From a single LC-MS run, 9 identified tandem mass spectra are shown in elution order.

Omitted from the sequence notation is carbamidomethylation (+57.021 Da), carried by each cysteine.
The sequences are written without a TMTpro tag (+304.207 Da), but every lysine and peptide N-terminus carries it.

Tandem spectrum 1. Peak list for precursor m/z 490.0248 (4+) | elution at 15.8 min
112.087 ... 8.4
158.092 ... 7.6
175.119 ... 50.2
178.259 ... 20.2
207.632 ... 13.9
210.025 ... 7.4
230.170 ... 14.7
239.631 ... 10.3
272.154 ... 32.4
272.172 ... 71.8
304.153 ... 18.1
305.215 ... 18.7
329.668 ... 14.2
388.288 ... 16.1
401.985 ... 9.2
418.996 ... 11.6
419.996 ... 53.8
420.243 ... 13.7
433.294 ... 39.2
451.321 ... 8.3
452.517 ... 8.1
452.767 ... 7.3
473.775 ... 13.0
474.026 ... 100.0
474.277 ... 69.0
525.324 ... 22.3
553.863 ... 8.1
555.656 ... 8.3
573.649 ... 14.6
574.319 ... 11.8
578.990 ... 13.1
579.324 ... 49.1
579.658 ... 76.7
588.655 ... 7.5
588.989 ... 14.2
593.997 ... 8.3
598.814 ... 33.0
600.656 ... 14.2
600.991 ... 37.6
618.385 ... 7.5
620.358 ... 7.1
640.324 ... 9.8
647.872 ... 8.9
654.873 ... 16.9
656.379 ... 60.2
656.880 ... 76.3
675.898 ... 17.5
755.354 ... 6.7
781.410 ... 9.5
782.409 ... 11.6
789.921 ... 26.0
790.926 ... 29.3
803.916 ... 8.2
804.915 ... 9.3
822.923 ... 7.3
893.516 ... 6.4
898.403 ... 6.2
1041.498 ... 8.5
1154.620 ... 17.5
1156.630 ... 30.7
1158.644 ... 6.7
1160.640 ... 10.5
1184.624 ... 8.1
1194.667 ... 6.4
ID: QKLQEDEM[+15.9949]RR
Confidence in the match: 90%
Identified fragments: immonium R-NH3 112.087, y1-NH3 158.092, y1 175.119, y3-CH4SO++ 207.632, y3++ 239.631, y4-CH4SO++ 272.154, y4++ 304.153, tag ion 305.215, b2++ 433.294, precursor-CH4SO++++ 474.026, precursor-CH4SO++++ isotope 474.277, b4++ 553.863, b5++ 618.385, b6++ 675.898

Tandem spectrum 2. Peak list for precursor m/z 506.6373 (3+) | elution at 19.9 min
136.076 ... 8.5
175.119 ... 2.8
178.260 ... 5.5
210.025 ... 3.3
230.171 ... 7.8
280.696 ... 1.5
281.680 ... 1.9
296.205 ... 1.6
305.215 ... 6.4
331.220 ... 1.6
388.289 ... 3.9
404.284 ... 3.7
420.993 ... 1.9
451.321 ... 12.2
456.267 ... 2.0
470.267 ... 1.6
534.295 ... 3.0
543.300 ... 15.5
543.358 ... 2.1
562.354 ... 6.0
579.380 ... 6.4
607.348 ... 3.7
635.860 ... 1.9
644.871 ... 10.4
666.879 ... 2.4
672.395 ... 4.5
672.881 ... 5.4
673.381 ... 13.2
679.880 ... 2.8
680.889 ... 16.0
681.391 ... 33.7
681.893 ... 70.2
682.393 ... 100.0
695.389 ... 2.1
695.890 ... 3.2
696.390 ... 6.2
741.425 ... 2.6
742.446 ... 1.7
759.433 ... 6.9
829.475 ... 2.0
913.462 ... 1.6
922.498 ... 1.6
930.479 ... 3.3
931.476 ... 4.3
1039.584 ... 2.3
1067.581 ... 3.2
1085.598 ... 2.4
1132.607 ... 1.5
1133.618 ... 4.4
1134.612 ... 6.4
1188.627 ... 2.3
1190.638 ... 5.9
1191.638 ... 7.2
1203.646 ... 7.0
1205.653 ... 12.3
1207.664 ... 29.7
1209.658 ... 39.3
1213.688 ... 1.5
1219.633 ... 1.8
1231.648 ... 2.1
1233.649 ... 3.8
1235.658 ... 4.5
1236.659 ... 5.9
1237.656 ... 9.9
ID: VRESYQK
Confidence in the match: 90%
Identified fragments: immonium Y 136.076, b2++ 280.696, y2-NH3++ 281.680, tag ion 305.215, b1 404.284, y1 451.321, b5++ 470.267, b6++ 534.295, b2-NH3 543.358, y2-NH3 562.354, y2 579.380, b3-NH3 672.395, y3 742.446, b4-NH3 759.433, y4 829.475, b5-NH3 922.498, a6 1039.584, b6 1067.581

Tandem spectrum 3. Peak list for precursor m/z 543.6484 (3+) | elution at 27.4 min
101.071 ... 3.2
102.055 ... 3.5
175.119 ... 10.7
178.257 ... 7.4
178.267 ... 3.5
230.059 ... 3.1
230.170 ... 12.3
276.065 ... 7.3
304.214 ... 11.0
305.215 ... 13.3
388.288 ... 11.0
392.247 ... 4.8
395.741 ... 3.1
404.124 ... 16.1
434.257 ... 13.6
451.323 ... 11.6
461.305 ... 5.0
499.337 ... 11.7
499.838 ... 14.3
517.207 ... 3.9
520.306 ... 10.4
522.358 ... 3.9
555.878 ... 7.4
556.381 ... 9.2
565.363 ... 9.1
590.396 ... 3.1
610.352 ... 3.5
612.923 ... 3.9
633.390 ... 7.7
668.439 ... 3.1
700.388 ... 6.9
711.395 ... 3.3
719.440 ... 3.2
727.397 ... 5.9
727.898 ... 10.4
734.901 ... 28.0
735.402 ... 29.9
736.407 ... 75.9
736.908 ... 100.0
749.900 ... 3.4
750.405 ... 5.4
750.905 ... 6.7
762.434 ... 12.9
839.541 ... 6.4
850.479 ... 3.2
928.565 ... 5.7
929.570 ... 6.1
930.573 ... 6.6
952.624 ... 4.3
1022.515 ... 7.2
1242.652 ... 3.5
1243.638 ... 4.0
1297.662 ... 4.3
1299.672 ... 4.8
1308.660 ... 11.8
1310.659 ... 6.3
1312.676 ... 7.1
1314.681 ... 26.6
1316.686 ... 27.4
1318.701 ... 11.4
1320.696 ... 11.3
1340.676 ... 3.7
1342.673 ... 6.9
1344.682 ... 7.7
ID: SQLEMEKR
Confidence in the match: 90%
Identified fragments: immonium Q 101.071, immonium E 102.055, y1 175.119, y2++ 304.214, tag ion 305.215, b1 392.247, y4++ 434.257, b2 520.306, y2-NH3 590.396, b3 633.390, y3-NH3 719.440, b4 762.434, y4-NH3 850.479, b6 1022.515

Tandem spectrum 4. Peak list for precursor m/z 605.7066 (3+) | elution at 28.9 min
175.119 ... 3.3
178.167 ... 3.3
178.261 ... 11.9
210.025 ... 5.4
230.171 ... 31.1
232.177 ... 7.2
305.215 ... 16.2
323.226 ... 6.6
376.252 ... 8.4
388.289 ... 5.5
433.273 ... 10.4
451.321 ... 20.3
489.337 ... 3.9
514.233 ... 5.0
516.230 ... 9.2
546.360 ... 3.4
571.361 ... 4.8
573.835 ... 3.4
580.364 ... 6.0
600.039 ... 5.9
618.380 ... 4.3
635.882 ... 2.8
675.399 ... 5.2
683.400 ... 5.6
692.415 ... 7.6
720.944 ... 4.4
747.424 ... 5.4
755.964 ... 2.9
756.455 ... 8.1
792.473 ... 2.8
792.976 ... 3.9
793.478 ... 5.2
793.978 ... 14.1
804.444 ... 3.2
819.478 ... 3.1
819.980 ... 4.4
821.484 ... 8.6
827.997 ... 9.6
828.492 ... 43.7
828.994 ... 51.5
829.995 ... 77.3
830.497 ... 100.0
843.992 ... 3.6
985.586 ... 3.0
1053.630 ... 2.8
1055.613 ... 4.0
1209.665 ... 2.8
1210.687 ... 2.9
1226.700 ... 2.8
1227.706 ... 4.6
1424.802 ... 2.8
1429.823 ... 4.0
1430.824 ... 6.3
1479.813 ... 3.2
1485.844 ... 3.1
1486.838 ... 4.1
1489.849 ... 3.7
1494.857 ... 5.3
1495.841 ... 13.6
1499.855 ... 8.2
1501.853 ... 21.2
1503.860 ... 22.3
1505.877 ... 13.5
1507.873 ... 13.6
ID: AIEEANKK
Confidence in the match: 90%
Identified fragments: tag ion 305.215, b1 376.252, y1 451.321, b2 489.337, precursor-NH3+++ 600.039, b3 618.380, b4 747.424

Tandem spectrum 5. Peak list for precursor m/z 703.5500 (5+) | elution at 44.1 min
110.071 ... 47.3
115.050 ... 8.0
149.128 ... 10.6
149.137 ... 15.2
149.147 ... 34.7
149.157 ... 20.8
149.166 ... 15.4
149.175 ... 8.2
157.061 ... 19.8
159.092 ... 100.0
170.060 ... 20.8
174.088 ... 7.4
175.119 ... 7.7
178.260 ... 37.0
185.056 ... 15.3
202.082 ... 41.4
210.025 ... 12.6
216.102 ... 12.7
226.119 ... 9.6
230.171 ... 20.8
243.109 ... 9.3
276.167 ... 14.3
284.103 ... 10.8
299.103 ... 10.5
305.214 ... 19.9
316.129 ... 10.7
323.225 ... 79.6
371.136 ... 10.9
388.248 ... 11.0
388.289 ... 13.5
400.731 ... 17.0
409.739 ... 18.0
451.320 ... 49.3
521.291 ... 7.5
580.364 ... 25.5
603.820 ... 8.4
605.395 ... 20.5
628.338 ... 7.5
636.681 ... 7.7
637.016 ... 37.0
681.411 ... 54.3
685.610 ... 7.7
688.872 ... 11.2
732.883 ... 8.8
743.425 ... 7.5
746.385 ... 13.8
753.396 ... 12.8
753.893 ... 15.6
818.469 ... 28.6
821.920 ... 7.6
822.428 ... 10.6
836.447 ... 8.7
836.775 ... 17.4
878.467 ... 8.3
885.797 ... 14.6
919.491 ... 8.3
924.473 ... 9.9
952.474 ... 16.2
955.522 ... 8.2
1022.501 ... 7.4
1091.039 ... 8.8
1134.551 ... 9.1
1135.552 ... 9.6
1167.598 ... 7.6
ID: SNWEAGNTFTCSVLHEGLHNHHTEK
Confidence in the match: 90%
Identified fragments: immonium H 110.071, immonium W 159.092, AGN internal 243.109, tag ion 305.214, y4-H2O++ 400.731, y4++ 409.739, y1 451.320, y2 580.364, y7++ 603.820, y3 681.411, y9++ 688.872, y10++ 753.396, y10++ isotope 753.893, y4 818.469, y11++ 821.920, y11++ isotope 822.428, y12++ 878.467, y13-NH3++ 919.491, y5 955.522

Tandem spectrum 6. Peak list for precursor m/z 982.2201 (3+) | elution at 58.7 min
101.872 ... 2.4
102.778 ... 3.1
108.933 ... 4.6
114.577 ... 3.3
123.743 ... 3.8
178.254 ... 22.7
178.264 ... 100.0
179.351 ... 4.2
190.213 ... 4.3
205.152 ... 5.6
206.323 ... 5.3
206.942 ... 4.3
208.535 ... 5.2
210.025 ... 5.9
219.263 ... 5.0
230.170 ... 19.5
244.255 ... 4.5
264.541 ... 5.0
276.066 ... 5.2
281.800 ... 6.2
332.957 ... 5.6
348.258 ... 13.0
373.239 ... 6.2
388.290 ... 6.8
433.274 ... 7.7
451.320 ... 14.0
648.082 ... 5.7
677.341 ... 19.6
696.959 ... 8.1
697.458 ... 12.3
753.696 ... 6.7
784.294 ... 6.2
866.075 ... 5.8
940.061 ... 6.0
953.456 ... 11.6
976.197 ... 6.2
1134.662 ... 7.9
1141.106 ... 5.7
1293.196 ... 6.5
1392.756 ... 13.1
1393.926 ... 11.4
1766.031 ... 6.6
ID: QEDFELLCPDGTRKPVK
Confidence in the match: 90%
Identified fragments: b1 433.274, y1 451.320, b3 677.341, y7++ 697.458, y11++ 940.061, b5 953.456, y14++ 1134.662, b14-NH3++ 1141.106, y7 1393.926, y10 1766.031

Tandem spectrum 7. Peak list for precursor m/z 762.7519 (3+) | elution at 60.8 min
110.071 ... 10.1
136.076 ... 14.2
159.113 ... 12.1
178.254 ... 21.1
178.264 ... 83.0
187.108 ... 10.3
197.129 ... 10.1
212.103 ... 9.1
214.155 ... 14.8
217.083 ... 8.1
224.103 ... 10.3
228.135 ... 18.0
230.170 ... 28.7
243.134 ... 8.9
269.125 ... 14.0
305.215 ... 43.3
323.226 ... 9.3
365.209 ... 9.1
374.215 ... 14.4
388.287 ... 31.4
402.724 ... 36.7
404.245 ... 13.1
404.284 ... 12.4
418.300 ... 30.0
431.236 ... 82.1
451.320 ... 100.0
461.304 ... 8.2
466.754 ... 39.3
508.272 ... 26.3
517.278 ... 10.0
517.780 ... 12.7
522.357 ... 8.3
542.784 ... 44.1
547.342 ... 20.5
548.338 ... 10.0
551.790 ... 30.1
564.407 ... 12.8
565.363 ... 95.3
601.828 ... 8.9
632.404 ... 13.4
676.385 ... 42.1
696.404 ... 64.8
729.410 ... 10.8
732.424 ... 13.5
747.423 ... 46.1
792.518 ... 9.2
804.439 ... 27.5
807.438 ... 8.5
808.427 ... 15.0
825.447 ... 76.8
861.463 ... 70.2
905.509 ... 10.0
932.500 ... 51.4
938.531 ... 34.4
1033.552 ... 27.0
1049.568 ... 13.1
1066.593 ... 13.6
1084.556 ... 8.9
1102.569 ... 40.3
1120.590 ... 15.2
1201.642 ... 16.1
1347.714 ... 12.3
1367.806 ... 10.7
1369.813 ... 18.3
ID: LEEAGGATSVQIEMNK picked at isotope +1
Confidence in the match: 90%
Identified fragments: SV-CO internal 159.113, SV internal 187.108, VQ internal 228.135, IE internal 243.134, tag ion 305.215, b1 418.300, y1 451.320, b2 547.342, y2-NH3 548.338, y2 565.363, b3 676.385, y3 696.404, b4-H2O 729.410, b4 747.423, b5 804.439, y4-H2O 807.438, y4-NH3 808.427, y4 825.447, b6 861.463, b7 932.500, y5 938.531, b8 1033.552, y6-NH3 1049.568, y6 1066.593, b9-H2O 1102.569, b9 1120.590, b10-H2O 1201.642, b11 1347.714

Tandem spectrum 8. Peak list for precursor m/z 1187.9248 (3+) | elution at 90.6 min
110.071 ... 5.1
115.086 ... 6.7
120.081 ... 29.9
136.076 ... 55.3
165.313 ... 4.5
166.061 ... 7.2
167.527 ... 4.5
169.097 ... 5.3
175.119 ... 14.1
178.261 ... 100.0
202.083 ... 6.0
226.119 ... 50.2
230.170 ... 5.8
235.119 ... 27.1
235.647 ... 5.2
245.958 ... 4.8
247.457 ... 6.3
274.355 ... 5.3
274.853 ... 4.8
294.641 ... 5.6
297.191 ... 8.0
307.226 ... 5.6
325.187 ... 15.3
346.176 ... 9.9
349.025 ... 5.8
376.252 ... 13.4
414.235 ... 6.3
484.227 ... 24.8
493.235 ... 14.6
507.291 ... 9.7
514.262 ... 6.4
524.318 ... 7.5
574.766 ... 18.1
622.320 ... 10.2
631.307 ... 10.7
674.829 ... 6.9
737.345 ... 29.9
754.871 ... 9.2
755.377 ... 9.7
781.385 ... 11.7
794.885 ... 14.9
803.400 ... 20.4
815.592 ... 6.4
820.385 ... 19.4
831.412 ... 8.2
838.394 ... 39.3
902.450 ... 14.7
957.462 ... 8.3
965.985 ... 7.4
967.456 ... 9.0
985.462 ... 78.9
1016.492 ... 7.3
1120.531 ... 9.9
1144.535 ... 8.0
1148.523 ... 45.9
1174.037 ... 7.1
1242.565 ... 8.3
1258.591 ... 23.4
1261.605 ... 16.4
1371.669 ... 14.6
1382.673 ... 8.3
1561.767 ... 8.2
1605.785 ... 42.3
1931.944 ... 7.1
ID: AMDDTFYLSNVAPQVPHLNQNAWNNLER
Confidence in the match: 99%
Identified fragments: immonium H 110.071, immonium F 120.081, immonium Y 136.076, AP internal 169.097, y1 175.119, SN internal 202.083, PQ internal 226.119, PH internal 235.119, PQV internal 325.187, b1 376.252, LSNV internal 414.235, b2 507.291, y4-NH3 514.262, b3 622.320, b4 737.345, y12++ 754.871, y12++ isotope 755.377, y13-NH3++ 794.885, y13++ 803.400, b5-H2O 820.385, y6 831.412, b5 838.394, y7 902.450, a6 957.462, b6-H2O 967.456, b6 985.462, y8 1016.492, a7 1120.531, y9 1144.535, b7 1148.523, y10 1258.591, b8 1261.605, y11 1371.669, b11 1561.767, y13 1605.785

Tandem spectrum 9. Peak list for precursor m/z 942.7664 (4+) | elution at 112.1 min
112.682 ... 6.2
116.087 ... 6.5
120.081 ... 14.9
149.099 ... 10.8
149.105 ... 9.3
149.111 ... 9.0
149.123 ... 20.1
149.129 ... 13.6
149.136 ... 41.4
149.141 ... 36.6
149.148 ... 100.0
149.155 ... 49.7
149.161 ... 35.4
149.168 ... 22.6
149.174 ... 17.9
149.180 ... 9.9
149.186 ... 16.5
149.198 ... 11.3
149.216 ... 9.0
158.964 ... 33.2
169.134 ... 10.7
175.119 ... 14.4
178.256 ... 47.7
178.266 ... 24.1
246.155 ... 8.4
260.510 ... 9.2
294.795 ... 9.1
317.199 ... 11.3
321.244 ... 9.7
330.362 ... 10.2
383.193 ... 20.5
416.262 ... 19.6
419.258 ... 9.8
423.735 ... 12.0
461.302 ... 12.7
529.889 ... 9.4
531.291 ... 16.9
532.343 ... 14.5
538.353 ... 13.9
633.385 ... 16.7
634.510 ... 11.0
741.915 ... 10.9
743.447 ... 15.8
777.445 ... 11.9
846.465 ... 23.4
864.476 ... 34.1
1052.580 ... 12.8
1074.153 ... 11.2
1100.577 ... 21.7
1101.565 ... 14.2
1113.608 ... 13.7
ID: NITGSSPVADFSAIKELDTLNNEIVDLQR
Confidence in the match: 90%
Identified fragments: immonium F 120.081, y1 175.119, PVAD internal 383.193, y3 416.262, b1 419.258, y4 531.291, b2 532.343, b3 633.385, y6 743.447, b5 777.445, b6-H2O 846.465, b6 864.476, y15++ 1052.580, y9 1100.577, b16++ 1113.608

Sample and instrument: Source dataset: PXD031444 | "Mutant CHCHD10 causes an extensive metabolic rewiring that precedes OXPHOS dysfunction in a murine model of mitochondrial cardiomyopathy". The origin of the sample is Mus musculus. Experimental condition: material: heart. Proteolytic enzyme: trypsin. The mass spectrometer used was Orbitrap Fusion Lumos, with HCD as the fragmentation method.